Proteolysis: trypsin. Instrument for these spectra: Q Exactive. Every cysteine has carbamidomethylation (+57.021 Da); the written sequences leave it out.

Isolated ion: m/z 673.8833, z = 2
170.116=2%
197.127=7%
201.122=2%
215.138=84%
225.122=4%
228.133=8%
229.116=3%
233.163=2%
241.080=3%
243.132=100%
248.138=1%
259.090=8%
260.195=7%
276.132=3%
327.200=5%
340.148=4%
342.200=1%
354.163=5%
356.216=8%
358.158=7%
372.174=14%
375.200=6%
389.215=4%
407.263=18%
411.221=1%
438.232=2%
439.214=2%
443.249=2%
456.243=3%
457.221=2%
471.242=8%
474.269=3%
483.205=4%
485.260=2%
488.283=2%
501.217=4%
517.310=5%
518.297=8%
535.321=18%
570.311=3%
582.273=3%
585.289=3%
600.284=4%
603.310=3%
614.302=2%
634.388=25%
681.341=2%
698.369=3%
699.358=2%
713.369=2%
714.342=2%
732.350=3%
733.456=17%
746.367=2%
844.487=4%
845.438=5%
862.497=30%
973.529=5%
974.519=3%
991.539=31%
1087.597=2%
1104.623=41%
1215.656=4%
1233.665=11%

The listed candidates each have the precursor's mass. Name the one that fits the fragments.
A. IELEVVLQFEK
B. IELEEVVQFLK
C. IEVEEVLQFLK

B

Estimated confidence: very strong
Peak labels: int EV-CO at 201.122 | a2 at 215.138 | b2-H2O at 225.122 | int VQ at 228.133 | int EV at 229.116 | int EE-H2O at 241.080 | b2 at 243.132 | int QF-CO at 248.138 | int EE at 259.090 | y2 at 260.195 | int QF at 276.132 | int VVQ at 327.200 | int EEV-H2O at 340.148 | int ELE-H2O at 354.163 | b3 at 356.216 | int EEV at 358.158 | int ELE at 372.174 | int VQF at 375.200 | int QFL at 389.215 | y3 at 407.263 | int EVVQ at 456.243 | int LEEV at 471.242 | int VVQF at 474.269 | b4 at 485.260 | int VQFL at 488.283 | int ELEE at 501.217 | y4-H2O at 517.310 | y4-NH3 at 518.297 | y4 at 535.321 | b5 at 614.302 | y5 at 634.388 | b6 at 713.369 | y6 at 733.456 | y7-H2O at 844.487 | y7 at 862.497 | y8-H2O at 973.529 | y8-NH3 at 974.519 | y8 at 991.539 | y9-NH3 at 1087.597 | y9 at 1104.623 | y10-H2O at 1215.656 | y10 at 1233.665